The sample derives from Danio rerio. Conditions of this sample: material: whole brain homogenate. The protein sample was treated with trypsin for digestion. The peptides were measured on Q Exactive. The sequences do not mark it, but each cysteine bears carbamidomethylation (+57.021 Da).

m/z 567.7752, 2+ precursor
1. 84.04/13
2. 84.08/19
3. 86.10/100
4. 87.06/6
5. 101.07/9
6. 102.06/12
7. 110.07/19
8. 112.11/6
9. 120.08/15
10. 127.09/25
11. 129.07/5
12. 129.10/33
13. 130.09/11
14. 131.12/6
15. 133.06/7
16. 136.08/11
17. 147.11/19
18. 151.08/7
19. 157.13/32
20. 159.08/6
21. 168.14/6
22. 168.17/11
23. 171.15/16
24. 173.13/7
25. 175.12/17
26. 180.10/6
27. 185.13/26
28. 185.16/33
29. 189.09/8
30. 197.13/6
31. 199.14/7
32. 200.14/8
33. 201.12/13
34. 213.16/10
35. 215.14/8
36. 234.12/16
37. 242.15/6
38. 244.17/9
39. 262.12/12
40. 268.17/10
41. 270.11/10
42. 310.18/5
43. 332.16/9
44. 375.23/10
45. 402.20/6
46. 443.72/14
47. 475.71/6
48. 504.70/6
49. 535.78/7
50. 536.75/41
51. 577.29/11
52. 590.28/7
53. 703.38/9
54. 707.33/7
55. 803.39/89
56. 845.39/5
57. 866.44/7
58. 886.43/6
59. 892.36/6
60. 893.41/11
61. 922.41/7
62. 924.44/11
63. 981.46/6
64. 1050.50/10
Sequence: ALM(ox)PESDLSR
P(correct): 99%
Close rivals: none
PTMs: oxidation on M3; Formula: C46H79N13O18S; Monoisotopic mass: 1133.5387 Da; Precursor mass error: -2.5 ppm; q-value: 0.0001; Protein: Zinc finger MYM-type protein 4 isoform X1 (si:ch211-266o15.1, A0AC58HQT1); Position in protein: 152-161; Organism: Danio rerio; Neutral mass: 1133.536 Da
Identified fragments:
m/z 86.10: imm L/I
m/z 803.39: y7
m/z 157.13: a2
m/z 185.13: b2
m/z 175.12: y1
m/z 443.72: y8-64^2
m/z 84.04: imm E-18
m/z 102.06: imm E
m/z 577.29: y5
m/z 375.23: y3
m/z 268.17: b3-64
m/z 332.16: b3
m/z 535.78: prec-64^2
m/z 402.20: y7^2
m/z 886.43: y8-64
m/z 475.71: y8^2